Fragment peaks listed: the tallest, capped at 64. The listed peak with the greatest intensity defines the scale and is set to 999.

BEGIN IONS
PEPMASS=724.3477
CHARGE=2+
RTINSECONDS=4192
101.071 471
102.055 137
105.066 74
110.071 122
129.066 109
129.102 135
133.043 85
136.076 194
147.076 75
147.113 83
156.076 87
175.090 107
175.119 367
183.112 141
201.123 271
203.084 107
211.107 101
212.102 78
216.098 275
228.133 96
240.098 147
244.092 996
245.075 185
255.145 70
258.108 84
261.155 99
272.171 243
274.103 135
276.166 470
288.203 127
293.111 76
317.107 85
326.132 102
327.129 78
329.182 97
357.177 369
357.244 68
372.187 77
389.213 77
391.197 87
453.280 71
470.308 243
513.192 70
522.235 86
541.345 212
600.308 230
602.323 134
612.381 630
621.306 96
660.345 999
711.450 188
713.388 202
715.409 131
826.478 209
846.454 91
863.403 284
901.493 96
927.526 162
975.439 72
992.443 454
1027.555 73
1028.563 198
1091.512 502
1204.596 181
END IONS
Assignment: (+57.02)-ADIVENQVMDTR [85%]
Precursor error: +2.5 ppm
Intensity explained: 40%
Taxon: Mus musculus
Precursor neutral mass: 1446.681 Da
Explained peaks:
175.12,y1
276.17,y2
391.20,y3
522.24,y4
621.31,y5
863.40,y7
992.44,y8
1091.51,y9
1204.60,y10
129.07,b1
244.09,b2
357.18,b3
101.07,a1
216.10,a2
329.18,a3
102.06,Imm-E

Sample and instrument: This sample is of Mus musculus origin. Experimental condition: genotype: wild type. Digested with trypsin. How were the spectra acquired? On Q Exactive Plus, using HCD.